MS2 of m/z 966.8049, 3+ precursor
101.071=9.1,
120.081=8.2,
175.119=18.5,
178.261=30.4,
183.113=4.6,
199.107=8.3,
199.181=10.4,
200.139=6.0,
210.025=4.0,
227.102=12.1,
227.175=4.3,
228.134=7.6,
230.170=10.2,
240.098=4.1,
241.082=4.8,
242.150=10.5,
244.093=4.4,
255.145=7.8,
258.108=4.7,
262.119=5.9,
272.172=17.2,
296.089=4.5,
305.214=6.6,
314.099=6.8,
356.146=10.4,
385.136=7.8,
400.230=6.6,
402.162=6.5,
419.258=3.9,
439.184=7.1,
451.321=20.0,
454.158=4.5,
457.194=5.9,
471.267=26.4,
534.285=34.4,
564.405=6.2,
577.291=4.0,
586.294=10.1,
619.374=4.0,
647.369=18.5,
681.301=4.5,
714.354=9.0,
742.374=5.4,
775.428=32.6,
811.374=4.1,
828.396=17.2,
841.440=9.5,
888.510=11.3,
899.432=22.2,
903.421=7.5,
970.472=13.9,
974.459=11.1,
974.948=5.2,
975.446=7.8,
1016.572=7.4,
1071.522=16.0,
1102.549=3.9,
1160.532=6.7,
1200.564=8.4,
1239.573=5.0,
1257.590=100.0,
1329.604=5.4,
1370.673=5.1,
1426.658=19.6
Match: LLGADSANVFNIQEPEETAANQDAGAPR
Assignment confidence: 99%
Competing matches: none in contention
Modified residues: none
Calculated monoisotopic mass: 2897.3791 Da
Precursor mass error: +4.7 ppm
Share of listed intensity explained: 39%
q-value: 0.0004
Source protein: Palladin (Palld, Q9ET54)
Position in protein: 944-971
Organism: Mus musculus
Residues the ladder does not order: G3-N8, F10-N11, I12-E14, G25-A26
Fragment annotation: y_1 175.119; y_2 272.172; y_4 400.230; y_5 471.267; y_6 586.294; y_7 714.354; y_8 828.396; y_9 899.432; y_10 970.472; y_11 1071.522; y_12 1200.564; y_13 1329.604; y_14 1426.658; b_2 227.175; b_8 742.374; b_9 841.440; b_11 1102.549; y_2-NH3 255.145; y_8-NH3 811.374; a_2 199.181; int(LGA) 242.150; int(GAD) 244.093; int(EPE) 356.146; int(PEET) 457.194; imm Q 101.071; imm F 120.081

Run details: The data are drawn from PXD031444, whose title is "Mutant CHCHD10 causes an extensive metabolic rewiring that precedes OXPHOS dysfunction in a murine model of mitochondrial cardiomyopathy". Sample: Mus musculus. The sample: material: heart. Cleaved with trypsin. Acquired on Orbitrap Fusion Lumos with HCD.